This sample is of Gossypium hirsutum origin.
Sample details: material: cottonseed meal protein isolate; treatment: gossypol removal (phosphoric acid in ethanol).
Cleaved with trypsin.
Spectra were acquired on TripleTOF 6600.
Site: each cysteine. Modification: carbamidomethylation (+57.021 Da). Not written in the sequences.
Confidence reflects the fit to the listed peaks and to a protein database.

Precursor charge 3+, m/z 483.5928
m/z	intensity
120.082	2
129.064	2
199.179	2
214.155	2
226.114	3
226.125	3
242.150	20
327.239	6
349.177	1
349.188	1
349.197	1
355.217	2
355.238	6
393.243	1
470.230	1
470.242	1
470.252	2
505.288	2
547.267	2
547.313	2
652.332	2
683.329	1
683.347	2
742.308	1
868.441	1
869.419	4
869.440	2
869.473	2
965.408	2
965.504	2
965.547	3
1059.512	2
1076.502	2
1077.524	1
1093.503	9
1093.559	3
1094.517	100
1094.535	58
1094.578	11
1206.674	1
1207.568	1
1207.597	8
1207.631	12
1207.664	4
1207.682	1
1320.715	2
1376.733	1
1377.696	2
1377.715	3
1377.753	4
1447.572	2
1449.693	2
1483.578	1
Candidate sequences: {"AGLIPQWNVN[+0.9840]AHK": "65%", "AGLIPQWN[+0.9840]VNAHK": "5%"}
Same sequence; the site is what is uncertain.
Ions assigned for the leading candidate: b2 129.064, a3 214.155, b3 242.150, a4 327.239, b4 355.238, y4 470.230, y11-NH3++ 652.332, y6 683.347, y7 869.419, b10-NH3 1077.524, y9 1094.535, b10 1094.578, y10 1207.631, y11 1320.715, y12 1377.715